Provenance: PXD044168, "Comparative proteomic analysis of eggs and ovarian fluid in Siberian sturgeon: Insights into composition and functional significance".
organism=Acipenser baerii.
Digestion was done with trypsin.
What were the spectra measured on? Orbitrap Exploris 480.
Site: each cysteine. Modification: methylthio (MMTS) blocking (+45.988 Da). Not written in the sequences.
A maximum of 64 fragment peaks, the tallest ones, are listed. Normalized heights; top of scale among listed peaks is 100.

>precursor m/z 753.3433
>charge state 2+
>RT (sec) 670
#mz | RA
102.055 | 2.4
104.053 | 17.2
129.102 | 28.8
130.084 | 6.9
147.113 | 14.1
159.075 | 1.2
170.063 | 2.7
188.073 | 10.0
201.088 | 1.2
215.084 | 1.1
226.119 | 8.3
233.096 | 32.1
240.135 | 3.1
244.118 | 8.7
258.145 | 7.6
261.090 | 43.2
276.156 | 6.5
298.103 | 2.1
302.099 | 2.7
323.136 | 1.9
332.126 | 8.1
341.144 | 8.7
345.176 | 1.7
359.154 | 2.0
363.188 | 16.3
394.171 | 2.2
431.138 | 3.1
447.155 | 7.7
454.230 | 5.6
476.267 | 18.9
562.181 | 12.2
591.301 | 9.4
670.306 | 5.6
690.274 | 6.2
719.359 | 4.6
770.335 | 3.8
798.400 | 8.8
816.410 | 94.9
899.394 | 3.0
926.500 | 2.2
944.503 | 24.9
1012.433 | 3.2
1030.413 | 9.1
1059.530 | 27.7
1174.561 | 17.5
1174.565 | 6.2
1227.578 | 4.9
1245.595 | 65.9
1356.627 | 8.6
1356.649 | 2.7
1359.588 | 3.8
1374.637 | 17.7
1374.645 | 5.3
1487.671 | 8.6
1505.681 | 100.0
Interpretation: MEADDKPQDLSEK
How sure: very strong, 99%
PTMs: none; Chemical formula: C61H100N16O26S; Calculated monoisotopic mass: 1504.6715 Da; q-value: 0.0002; Stretches of unproven order: none
Ion assignments: 102.055 [imm E]; 104.053 [imm M]; 129.102 [y1-H2O+]; 147.113 [y1+]; 201.088 [int EA]; 226.119 [int PQ]; 233.096 [a2+]; 258.145 [y2-H2O+]; 261.090 [b2+]; 276.156 [y2+]; 302.099 [int ADD]; 332.126 [b3+]; 341.144 [int PQD]; 345.176 [y3-H2O+]; 359.154 [int DDK]; 363.188 [y3+]; 394.171 [b7++]; 431.138 [int EADD]; 447.155 [b4+]; 454.230 [int PQDL]; 476.267 [y4+]; 562.181 [b5+]; 591.301 [y5+]; 670.306 [int PQDLSE]; 690.274 [b6+]; 719.359 [y6+]; 798.400 [y7-H2O+]; 816.410 [y7+]; 926.500 [y8-H2O+]; 944.503 [y8+]; 1030.413 [b9+]; 1059.530 [y9+]; 1174.561 [y10+]; 1227.578 [y11-H2O+]; 1245.595 [y11+]; 1356.627 [y12-H2O+]; 1374.637 [y12+]; 1505.681 [prec+]